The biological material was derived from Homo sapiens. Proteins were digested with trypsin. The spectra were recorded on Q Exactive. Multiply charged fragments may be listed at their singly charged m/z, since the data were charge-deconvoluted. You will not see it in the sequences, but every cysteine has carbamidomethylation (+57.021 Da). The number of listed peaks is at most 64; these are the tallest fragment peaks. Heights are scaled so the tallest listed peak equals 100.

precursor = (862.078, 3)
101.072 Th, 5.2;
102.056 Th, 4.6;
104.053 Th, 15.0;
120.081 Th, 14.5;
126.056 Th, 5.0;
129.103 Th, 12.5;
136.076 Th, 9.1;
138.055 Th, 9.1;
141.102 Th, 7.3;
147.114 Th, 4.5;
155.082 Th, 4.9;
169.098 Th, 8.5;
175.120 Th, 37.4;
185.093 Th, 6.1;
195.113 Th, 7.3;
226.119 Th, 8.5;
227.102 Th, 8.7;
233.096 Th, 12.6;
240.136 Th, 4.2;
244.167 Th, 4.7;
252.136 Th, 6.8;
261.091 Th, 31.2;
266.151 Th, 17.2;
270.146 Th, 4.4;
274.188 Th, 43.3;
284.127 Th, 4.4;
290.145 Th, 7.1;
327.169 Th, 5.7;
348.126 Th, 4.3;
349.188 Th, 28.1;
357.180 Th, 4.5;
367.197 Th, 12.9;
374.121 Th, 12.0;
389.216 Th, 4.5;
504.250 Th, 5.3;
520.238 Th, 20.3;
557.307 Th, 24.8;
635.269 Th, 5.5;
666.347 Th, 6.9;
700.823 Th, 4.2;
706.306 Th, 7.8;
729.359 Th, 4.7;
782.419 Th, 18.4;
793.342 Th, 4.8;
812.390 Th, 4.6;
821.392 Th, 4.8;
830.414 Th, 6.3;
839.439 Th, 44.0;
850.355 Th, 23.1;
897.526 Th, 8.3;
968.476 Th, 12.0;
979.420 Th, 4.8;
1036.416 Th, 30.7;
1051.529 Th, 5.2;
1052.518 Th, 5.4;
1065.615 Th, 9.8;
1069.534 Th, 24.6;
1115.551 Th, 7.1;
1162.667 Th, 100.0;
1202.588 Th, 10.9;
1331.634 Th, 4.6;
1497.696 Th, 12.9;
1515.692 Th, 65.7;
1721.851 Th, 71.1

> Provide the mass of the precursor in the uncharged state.
That works out to 2583.212 Da: (m/z − 1.00728) × 3.

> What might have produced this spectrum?
TPSAFPQTPAAPPATLGEGSADTEDR
Confidence: very strong
Alternatives: none found

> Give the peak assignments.
y1 at 175.12 | y2 at 290.15 | y4 at 520.24 | y5 at 635.27 | y6 at 706.31 | y7 at 793.34 | y8 at 850.36 | y10 at 1036.42 | y15 at 1515.69 | b4 at 357.18 | b5 at 504.25 | b7 at 729.36 | b8 at 830.41 | b11 at 1069.53 | y14-18(2+) at 700.82 | y15-18 at 1497.70 | b8-18 at 812.39 | b11-18 at 1051.53 | b11-17 at 1052.52 | internal PAA at 240.14 | internal TPA-18 at 252.14 | internal APP at 266.15 | internal TPA at 270.15 | internal PQT at 327.17 | internal PPAT at 367.20 | imm(Q) at 101.07 | imm(E) at 102.06 | imm(F) at 120.08

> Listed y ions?
y1, y2, y4, y5, y6, y7, y8, y10 and y15.

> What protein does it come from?
Histone-lysine N-methyltransferase EHMT1 (EHMT1, Q9H9B1), residues 164 to 189.